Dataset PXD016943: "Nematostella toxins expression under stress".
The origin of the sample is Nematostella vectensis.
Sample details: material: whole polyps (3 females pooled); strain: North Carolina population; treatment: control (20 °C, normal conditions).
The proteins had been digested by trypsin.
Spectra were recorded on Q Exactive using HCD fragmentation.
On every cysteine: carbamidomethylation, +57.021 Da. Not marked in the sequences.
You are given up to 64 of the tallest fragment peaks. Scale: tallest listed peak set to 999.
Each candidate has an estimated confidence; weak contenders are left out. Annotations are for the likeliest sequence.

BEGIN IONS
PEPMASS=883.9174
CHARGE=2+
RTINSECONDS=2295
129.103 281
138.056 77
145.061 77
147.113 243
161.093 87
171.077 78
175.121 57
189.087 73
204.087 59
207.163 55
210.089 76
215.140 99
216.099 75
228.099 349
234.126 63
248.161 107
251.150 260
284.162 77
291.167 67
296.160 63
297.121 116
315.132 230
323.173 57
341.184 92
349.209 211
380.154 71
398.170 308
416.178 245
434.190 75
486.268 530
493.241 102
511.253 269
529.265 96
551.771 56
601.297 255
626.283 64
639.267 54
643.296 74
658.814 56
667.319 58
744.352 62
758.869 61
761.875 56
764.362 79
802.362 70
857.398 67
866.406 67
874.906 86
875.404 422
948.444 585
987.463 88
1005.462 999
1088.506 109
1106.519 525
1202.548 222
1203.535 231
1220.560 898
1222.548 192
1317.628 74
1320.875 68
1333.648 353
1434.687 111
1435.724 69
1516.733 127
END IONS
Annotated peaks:
mz,ion
129.10,y1-H2O
145.06,b2
147.11,y1
161.09,int. ST-CO
171.08,int. ST-H2O
189.09,int. ST
215.14,int. TL
216.10,int. NT
228.10,b3-H2O
248.16,y2
315.13,b4-H2O
349.21,y3
416.18,b5-H2O
434.19,b5
486.27,y4
529.27,b6-H2O
601.30,y5
658.81,y12-NH3(2+)
667.32,y12(2+)
744.35,b8-H2O
764.36,y6
802.36,b9-NH3
874.91,precursor-H2O(2+)
875.40,precursor-NH3(2+)
948.44,y8
987.46,y9-H2O
1005.46,y9
1088.51,y10-H2O
1106.52,y10
1202.55,y11-H2O
1203.54,y11-NH3
1220.56,y11
1333.65,y12
1434.69,y13
Top candidate: GSTSTLNTGPSYDHTTK
P(correct): 99%
Alternatives: none
Modified residues: none
Chemical formula: C73H115N21O30
Calculated monoisotopic mass: 1765.8119 Da
Precursor mass error: +4.7 ppm
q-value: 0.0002
Precursor neutral mass: 1765.820 Da